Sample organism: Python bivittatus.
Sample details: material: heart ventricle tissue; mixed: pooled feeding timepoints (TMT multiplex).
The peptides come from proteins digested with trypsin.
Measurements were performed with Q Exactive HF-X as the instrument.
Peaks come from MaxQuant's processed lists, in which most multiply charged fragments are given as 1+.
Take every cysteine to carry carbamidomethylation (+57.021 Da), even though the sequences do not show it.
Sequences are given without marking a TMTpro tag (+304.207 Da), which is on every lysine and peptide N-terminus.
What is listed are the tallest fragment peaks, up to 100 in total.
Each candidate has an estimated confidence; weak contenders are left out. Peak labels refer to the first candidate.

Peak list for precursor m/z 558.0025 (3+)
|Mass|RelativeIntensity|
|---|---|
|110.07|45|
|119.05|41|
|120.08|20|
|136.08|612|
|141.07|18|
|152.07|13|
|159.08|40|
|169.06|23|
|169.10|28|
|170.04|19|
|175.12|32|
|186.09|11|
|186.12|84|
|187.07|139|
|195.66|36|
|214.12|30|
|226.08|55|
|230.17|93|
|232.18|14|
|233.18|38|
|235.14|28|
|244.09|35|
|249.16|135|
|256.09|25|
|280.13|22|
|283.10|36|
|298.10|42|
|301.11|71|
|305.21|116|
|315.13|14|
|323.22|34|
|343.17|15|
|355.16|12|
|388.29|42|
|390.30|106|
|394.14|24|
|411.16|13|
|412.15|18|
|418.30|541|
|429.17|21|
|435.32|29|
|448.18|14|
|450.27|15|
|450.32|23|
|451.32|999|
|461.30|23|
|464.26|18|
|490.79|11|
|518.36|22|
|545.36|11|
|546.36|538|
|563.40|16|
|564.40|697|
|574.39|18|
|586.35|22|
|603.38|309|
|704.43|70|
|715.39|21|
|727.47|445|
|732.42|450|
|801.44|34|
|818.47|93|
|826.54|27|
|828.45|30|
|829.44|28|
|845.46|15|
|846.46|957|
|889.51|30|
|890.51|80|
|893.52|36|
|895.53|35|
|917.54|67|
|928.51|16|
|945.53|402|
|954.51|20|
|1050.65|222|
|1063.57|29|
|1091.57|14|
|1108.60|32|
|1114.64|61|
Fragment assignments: 451.32 y1; 846.46 b5; 564.40 y2; 136.08 Y immonium; 418.30 b1; 546.36 b2; 732.42 b4; 727.47 y3; 945.53 b6; 603.38 b3; 187.07 internal GE; 305.21 tag ion; 390.30 a1; 818.47 a5; 186.12 internal NV-CO; 301.11 internal GEN; 704.43 a4; 917.54 a6; 226.08 internal EN-H2O; 159.08 internal GE-CO; 283.10 internal GEN-H2O; 244.09 internal EN; 1108.60 b7; 214.12 internal NV; 828.45 b5-H2O; 829.44 b5-NH3; 826.54 y4; 169.06 internal GE-H2O; 518.36 a2; 586.35 b3-NH3; 715.39 b4-NH3; 429.17 internal QGEN; 928.51 b6-NH3; 315.13 internal QGE; 1091.57 b7-NH3; 186.09 internal QG
Possible sequences: {"IQGENVYIK": "almost certain, 99%"}
Mass error: +0.3 ppm; Intensity explained: 82%; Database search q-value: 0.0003; Organism: Python bivittatus; Residues whose order the peaks leave open: none